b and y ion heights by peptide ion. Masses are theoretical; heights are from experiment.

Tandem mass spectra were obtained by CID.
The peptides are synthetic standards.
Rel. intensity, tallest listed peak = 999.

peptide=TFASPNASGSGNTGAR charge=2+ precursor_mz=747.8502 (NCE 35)
1088.508 / 999 y12
544.758 / 779 y12^2
806.375 / 400 y9
719.343 / 380 y8
588.274 / 340 y13^2
623.792 / 280 y14^2
1175.540 / 270 y13
407.193 / 170 b4
689.325 / 150 b7
877.412 / 140 y10
1246.577 / 140 y14
575.290 / 130 y6
662.322 / 120 y7
249.123 / 110 b2
320.160 / 100 b3
991.455 / 80 y11
618.288 / 70 b6
776.357 / 70 b8
404.225 / 60 y4
518.268 / 60 y5
697.326 / 50 y15^2
833.379 / 50 b9
920.411 / 50 b10
303.178 / 30 y3
504.245 / 30 b5
1091.475 / 30 b12
1320.582 / 30 b15
496.231 / 20 y11^2
977.432 / 20 b11
1192.523 / 20 b13
439.210 / 10 y10^2

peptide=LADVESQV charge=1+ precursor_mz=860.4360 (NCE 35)
743.357 / 999 b7
528.266 / 310 b5
615.298 / 190 b6
399.224 / 70 b4
462.219 / 70 y4
676.315 / 70 y6
300.155 / 30 b3
333.177 / 30 y3
561.288 / 30 y5

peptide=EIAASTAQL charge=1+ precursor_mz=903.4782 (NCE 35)
772.384 / 999 b8
644.325 / 659 b7
661.352 / 371 y7
590.314 / 288 y6
519.277 / 278 y5
573.288 / 206 b6
385.208 / 72 b4
472.240 / 72 b5
432.245 / 62 y4
314.171 / 41 b3
331.198 / 41 y3
260.160 / 21 y2

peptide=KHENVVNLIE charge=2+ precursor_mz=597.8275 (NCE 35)
524.301 / 999 b9^2
467.759 / 450 b8^2
934.510 / 170 b8
707.383 / 80 b6
261.145 / 70 y2
488.271 / 40 y4
821.426 / 40 b7
1047.595 / 40 b9
587.340 / 30 y5
608.315 / 30 b5
395.204 / 20 b3
411.217 / 20 b7^2
266.161 / 10 b2

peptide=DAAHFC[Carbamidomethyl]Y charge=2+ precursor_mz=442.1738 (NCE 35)
702.266 / 999 b6
182.081 / 480 y1
697.276 / 260 y5
351.637 / 150 b6^2
187.071 / 100 b2
342.112 / 100 y2
542.236 / 90 b5
395.167 / 60 b4
489.180 / 50 y3
626.239 / 30 y4
258.108 / 10 b3

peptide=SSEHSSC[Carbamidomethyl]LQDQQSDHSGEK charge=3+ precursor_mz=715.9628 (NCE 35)
853.358 / 999 y15^2
615.237 / 699 b6
759.327 / 689 y7
1131.437 / 559 b10
1000.388 / 509 b18^2
921.887 / 460 y16^2
809.842 / 400 y14^2
1130.471 / 380 y10
557.268 / 340 y5
888.352 / 330 b8
887.385 / 300 y8
420.209 / 280 y4
1016.410 / 270 b9
508.226 / 240 y9^2
686.310 / 230 y12^2
694.281 / 220 b12^2
775.268 / 220 b7
863.840 / 220 b15^2
672.295 / 210 y6
566.222 / 180 b10^2
528.205 / 170 b5
630.251 / 160 b11^2
1015.444 / 160 y9
441.173 / 130 b4
565.739 / 130 y10^2
907.356 / 120 b16^2
508.709 / 110 b9^2
986.409 / 110 y17^2
1259.496 / 110 b11
444.679 / 100 b8^2
629.768 / 100 y11^2
333.177 / 90 y3
766.326 / 70 y13^2
935.866 / 50 b17^2
380.167 / 40 y7^2
1258.529 / 40 y11
221.090 / 30 b4^2
279.138 / 30 y5^2
795.310 / 30 b14^2
1589.613 / 30 b14
388.137 / 20 b7^2
1387.554 / 10 b12

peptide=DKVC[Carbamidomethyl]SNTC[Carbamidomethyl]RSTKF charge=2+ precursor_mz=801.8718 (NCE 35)
719.332 / 999 b12^2
744.358 / 609 y12^2
1260.546 / 250 y10
680.311 / 240 y11^2
1100.515 / 210 y9
655.285 / 130 b11^2
630.777 / 120 y10^2
1309.562 / 120 b11
899.440 / 100 y7
638.362 / 80 y5
1121.483 / 70 b9
1013.483 / 60 y8
1359.614 / 50 y11
343.198 / 30 b3
503.228 / 30 b4
561.245 / 30 b9^2
965.382 / 30 b8
244.129 / 20 b2
294.181 / 20 y2
395.229 / 20 y3
604.761 / 20 b10^2
1208.515 / 20 b10
704.303 / 10 b6

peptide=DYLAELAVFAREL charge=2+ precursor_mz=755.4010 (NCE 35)
689.854 / 999 b12^2
625.332 / 739 b11^2
875.451 / 450 b8
1249.658 / 450 b11
635.351 / 350 y5
488.283 / 310 y4
776.383 / 300 b7
417.246 / 240 y3
1093.556 / 230 b10
734.420 / 220 y6
705.345 / 200 b6
1022.519 / 200 b9
1378.700 / 120 b12
805.457 / 110 y7
697.888 / 100 y12^2
592.261 / 80 b5
1047.583 / 70 y9
261.145 / 50 y2
524.295 / 50 y9^2
918.541 / 50 y8
616.356 / 30 y11^2
1118.620 / 30 y10
279.098 / 20 b2
463.219 / 20 b4